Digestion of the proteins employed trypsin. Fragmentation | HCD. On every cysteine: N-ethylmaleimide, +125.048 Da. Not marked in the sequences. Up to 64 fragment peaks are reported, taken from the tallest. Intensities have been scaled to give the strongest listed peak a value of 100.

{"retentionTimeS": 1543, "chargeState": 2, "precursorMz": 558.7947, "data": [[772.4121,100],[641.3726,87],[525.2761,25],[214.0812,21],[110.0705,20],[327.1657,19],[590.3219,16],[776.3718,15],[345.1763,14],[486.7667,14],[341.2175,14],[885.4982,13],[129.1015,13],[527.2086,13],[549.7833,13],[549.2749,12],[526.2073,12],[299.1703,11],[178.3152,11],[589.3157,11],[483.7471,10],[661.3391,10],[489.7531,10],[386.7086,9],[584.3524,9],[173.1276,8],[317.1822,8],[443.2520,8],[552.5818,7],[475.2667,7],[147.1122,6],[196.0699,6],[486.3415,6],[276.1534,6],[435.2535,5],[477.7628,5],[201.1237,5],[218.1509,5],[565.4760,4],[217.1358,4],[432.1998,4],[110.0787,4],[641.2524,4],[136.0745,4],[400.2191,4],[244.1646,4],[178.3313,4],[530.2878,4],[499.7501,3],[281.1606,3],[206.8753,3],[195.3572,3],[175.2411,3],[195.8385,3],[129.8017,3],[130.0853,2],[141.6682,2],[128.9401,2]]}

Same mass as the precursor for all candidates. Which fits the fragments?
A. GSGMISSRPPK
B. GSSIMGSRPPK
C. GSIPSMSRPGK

Selected: B, GSSIMGSRPPK. Matched b and y ion counts: 7 for A, 13 for B and 3 for C.

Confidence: 0.99
Peak labels:
* 129.1015 = y1-H2O
* 130.0853 = y1-NH3
* 147.1122 = y1
* 173.1276 = int. SI-CO
* 201.1237 = int. SI
* 214.0812 = b3-H2O
* 244.1646 = y2
* 317.1822 = a4
* 327.1657 = b4-H2O
* 341.2175 = y3
* 345.1763 = b4
* 386.7086 = y7^2
* 432.1998 = int. MGSR
* 443.2520 = y8^2
* 477.7628 = y9-H2O^2
* 486.7667 = y9^2
* 530.2878 = y10^2
* 549.7833 = prec-H2O^2
* 584.3524 = y5
* 641.3726 = y6
* 772.4121 = y7
* 776.3718 = b8
* 885.4982 = y8